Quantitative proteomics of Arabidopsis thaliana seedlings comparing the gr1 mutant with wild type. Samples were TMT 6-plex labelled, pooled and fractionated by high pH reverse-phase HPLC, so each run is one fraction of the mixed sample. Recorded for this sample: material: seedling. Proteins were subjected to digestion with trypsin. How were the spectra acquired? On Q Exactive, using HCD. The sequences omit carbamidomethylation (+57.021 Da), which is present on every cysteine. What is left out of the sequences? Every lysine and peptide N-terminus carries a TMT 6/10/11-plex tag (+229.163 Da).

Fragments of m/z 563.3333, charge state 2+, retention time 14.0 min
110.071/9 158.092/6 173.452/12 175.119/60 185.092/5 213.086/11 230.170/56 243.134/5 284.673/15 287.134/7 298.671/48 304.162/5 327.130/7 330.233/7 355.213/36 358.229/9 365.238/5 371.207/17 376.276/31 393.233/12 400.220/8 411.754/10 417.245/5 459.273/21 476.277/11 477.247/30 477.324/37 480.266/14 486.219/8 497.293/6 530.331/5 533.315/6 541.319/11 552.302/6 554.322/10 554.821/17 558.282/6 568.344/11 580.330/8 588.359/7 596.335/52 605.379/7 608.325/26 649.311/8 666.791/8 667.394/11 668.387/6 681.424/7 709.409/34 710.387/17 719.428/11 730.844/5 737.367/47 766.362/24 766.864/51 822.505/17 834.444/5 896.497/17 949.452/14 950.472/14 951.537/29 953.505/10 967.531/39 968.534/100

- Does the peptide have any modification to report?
  No modification to report.

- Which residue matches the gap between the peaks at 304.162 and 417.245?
  The gap amounts to 113.083; the matching residue is leucine or isoleucine (L/I) at residue mass 113.084.

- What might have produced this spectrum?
  1) GATHLLER (0.99)

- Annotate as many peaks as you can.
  {"y1": 175.12, "y2": 304.16, "y3": 417.25, "y4": 530.33, "y5": 667.39, "b2": 358.23, "b3": 459.27, "b4": 596.34, "b4(2+)": 298.67, "b5": 709.41, "b5(2+)": 355.21, "b6": 822.51, "b6(2+)": 411.75, "b7": 951.54, "b7(2+)": 476.28, "y1-17": 158.09, "y2-17": 287.13, "y3-17": 400.22, "a2": 330.23, "a4": 568.34, "a5": 681.42, "precursor-18(2+)": 554.32, "precursor-17(2+)": 554.82, "imm(H)": 110.07, "whole tag": 230.17}

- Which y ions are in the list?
  y1, y2, y3, y4 and y5.

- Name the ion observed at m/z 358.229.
  That's b2 at m/z 358.229, in other words the first 2 residues (GA), charge 1+.